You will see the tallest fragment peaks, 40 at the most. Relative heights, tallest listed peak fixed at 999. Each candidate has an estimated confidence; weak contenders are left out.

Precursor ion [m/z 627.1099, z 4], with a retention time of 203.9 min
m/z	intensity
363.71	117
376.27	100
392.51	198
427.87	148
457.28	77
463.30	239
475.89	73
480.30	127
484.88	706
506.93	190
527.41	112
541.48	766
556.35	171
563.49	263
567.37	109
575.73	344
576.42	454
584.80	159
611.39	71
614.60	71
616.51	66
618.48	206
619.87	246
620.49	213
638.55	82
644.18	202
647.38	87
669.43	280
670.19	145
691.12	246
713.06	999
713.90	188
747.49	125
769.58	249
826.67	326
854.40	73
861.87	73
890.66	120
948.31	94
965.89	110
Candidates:
1. [TMT6plex]-LHMDGANLSVLLVEHALSK[TMT6plex] - 99%
PTMs: a TMT 6/10/11-plex tag on the N-terminus and a TMT 6/10/11-plex tag on K19; Monoisotopic mass: 2504.4191 Da; Precursor error: -3.4 ppm; Intensity explained: 76%; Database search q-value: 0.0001; Protein: Staphylococcal nuclease domain-containing protein 1 (Snd1, Q66X93); Protein positions: 610-628; Species: Rattus norvegicus
Annotated peaks:
363.71	117	b4^2
376.27	100	y1
392.51	198	none
427.87	148	b6^2
457.28	77	y6^2
463.30	239	y2
475.89	73	none
480.30	127	b2
484.88	706	b7^2
506.93	190	y7^2
527.41	112	none
541.48	766	b8^2
556.35	171	none
563.49	263	y8^2
567.37	109	none
575.73	344	none
576.42	454	y3
584.80	159	b9^2
611.39	71	b3
614.60	71	none
616.51	66	none
618.48	206	none
619.87	246	y9^2
620.49	213	none
638.55	82	none
644.18	202	b16^3
647.38	87	y4
669.43	280	y10^2
670.19	145	none
691.12	246	b11^2
713.06	999	y11^2
713.90	188	none
747.49	125	b12^2
769.58	249	y12^2
826.67	326	y13^2
854.40	73	b6
861.87	73	none
890.66	120	y15^2
948.31	94	y16^2
965.89	110	b16^2

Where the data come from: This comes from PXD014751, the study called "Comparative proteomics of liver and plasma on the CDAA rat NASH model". The sample was taken from Rattus norvegicus. The sample: strain: Han Wistar (RjHan:WI); time: 12 weeks on diet; diet: CDAA and CSAA animals mixed in one TMT plex. The enzyme used for digestion was trypsin. Instrument = Orbitrap Fusion Lumos; fragmentation = CID. Fragment tolerance: 0.5 m/z.